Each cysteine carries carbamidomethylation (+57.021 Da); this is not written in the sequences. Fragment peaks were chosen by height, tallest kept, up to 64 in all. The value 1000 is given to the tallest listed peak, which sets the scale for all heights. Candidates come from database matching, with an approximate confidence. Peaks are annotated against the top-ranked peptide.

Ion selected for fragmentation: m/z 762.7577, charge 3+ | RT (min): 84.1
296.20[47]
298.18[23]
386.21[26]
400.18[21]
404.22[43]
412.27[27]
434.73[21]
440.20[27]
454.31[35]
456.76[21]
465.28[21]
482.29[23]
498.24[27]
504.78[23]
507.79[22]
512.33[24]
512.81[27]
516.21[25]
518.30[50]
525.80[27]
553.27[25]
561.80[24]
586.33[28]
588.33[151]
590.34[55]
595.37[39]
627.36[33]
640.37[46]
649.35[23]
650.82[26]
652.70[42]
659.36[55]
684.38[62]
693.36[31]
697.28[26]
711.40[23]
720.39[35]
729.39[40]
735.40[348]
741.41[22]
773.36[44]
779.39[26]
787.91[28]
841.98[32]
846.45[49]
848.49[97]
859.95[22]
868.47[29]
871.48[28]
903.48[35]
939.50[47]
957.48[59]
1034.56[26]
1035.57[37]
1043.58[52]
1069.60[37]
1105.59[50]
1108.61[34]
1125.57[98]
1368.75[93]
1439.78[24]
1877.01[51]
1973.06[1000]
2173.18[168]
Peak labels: 296.20 -> b3-H2O+; 298.18 -> internal SLP; 386.21 -> y3-H2O+; 404.22 -> y3+; 525.80 -> b10-H2O++; 588.33 -> y5+; 595.37 -> b6+; 640.37 -> internal PALTEK; 684.38 -> b13++; 735.40 -> y6+; 846.45 -> y15++; 848.49 -> y7+; 1034.56 -> y9+; 1043.58 -> y19++; 1105.59 -> y10+; 1973.06 -> y18+; 2173.18 -> y20+
Call: ISLPALTEKDIADAIFAIEQK
Match confidence: 99%
Alternative assignments: none
Modified residues: none
Formula: C104H172N24O33
Monoisotopic mass: 2285.2519 Da
Error: -0.3 ppm
Cleavages seen: 11 of 20
Measured neutral mass: 2285.251 Da
Stretches of unproven order: P4-L6, T7-I11, A17-I18, E19-K21

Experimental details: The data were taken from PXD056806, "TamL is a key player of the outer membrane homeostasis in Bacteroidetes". The sample was prepared from Flavobacterium johnsoniae. Recorded for this sample: medium: CYE medium. The proteins were cleaved with trypsin. Measured on timsTOF Pro.